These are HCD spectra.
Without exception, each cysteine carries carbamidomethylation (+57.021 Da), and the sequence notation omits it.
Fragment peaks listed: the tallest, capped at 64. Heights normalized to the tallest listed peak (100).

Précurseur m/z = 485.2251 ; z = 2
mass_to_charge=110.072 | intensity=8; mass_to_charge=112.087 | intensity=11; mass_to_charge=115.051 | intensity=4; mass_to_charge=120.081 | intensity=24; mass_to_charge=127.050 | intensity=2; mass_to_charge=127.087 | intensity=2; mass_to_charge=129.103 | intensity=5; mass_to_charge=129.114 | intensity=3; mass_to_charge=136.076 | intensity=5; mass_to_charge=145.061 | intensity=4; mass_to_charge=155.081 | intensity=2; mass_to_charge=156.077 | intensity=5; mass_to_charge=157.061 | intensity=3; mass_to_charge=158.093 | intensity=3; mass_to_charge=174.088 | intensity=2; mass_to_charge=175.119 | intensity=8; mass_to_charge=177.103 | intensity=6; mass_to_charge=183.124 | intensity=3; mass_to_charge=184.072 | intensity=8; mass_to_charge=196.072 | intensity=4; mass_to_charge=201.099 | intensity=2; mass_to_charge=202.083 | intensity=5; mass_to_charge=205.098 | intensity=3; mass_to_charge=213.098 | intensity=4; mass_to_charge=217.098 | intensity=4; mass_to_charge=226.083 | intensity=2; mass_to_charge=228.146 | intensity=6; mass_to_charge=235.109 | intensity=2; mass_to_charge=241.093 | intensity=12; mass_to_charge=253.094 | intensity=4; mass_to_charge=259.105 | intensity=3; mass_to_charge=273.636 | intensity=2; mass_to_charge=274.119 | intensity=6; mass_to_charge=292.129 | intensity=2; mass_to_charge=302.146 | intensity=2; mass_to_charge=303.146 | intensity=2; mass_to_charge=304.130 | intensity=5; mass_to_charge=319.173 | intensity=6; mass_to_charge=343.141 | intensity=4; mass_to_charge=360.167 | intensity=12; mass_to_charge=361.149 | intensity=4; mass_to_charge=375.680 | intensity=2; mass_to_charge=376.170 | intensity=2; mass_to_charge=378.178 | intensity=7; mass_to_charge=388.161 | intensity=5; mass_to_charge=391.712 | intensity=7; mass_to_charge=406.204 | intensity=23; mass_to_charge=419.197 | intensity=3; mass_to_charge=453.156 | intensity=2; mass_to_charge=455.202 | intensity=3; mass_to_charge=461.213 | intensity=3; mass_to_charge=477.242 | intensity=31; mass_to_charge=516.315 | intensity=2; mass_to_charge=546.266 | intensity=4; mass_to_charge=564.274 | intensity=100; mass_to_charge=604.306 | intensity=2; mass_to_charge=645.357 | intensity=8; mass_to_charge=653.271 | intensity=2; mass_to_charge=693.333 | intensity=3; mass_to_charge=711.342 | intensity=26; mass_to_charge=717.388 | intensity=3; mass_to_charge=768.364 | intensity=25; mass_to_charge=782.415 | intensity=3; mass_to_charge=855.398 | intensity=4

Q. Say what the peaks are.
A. y1 at 175.119 | y3 at 319.173 | y4 at 406.204 | y5 at 477.242 | y6 at 564.274 | y7 at 711.342 | y8 at 768.364 | y9 at 855.398 | b2 at 115.051 | b3 at 202.083 | b4 at 259.105 | y1-17 at 158.093 | y3-17 at 302.146 | y6-18 at 546.266 | y6-18^2 at 273.636 | y7-18 at 693.333 | y8-18^2 at 375.680 | y8-17^2 at 376.170 | y9-18^2 at 419.197 | b3-18 at 184.072 | b4-18 at 241.093 | b5-18 at 388.161 | a3 at 174.088 | internal GS-18 at 127.050 | internal GS at 145.061 | internal GF-28 at 177.103 | internal GF at 205.098 | internal FS-18 at 217.098 | internal FS at 235.109 | internal SGF-18 at 274.119 | internal SGF at 292.129 | immonium R-17 at 112.087 | immonium F at 120.081 | immonium R at 129.114

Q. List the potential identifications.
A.
1. GGSGFSASSGR (confidence 0.99)

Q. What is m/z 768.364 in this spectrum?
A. The ion observed at m/z 768.364 is y8. It represents the last 8 residues (GFSASSGR), charge 1+.

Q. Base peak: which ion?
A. The ion observed at m/z 564.274 is y6. It represents the last 6 residues (SASSGR), charge 1+.